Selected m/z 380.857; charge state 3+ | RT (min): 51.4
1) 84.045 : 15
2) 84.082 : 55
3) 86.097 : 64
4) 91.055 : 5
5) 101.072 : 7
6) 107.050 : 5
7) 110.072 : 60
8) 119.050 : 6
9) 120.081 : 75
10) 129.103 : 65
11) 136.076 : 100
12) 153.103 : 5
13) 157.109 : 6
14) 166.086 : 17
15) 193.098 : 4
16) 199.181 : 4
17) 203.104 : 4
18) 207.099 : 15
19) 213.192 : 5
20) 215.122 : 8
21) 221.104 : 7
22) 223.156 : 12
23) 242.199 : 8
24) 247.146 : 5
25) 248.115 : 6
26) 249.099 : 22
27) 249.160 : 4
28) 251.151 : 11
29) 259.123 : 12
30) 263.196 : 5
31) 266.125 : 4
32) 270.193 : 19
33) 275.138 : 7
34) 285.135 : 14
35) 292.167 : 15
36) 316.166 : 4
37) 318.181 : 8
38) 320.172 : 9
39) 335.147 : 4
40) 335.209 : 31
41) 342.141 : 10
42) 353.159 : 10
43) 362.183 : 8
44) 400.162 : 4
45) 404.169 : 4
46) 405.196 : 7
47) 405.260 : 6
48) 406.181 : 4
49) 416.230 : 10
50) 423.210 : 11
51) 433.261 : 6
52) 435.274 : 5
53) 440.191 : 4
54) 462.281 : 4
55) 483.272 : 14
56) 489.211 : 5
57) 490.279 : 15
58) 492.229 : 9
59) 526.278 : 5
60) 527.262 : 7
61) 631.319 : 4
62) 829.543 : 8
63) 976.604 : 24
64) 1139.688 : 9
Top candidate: KYMSSQHLF - very high, 99%
Cleavages seen: 5 of 8
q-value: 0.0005
Protein: Brefeldin A-inhibited guanine nucleotide-exchange protein 2 (ARFGEF2, Q9Y6D5)
Position in protein: 1604-1612
Protein's organism: Homo sapiens
Order not shown by the fragments: K1-Y2, S5-Q6, H7-L8
Interpreted peaks: 166.09 [y1+] | 416.23 [y3+] | 631.32 [y5+] | 316.17 [y5++] | 292.17 [b2+] | 423.21 [b3+] | 526.28 [y4-H2O+] | 527.26 [y4-NH3+] | 275.14 [b2-NH3+] | 405.20 [b3-H2O+] | 406.18 [b3-NH3+] | 203.10 [b3-H2O++] | 492.23 [b4-H2O+] | 223.16 [int HL-CO] | 251.15 [int HL] | 266.13 [int QH] | 335.15 [int SQH-H2O] | 353.16 [int SQH] | 440.19 [int SSQH] | 84.05 [imm Q-NH3] | 84.08 [imm K-NH3] | 86.10 [imm L/I] | 101.07 [imm Q] | 110.07 [imm H] | 120.08 [imm F] | 136.08 [imm Y]

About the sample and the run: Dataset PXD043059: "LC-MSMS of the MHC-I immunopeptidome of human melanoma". Source organism: Homo sapiens. Recorded for this sample: extract: MHC class I immunoprecipitated peptides. No protease was added before measurement. Acquired on orbitrap.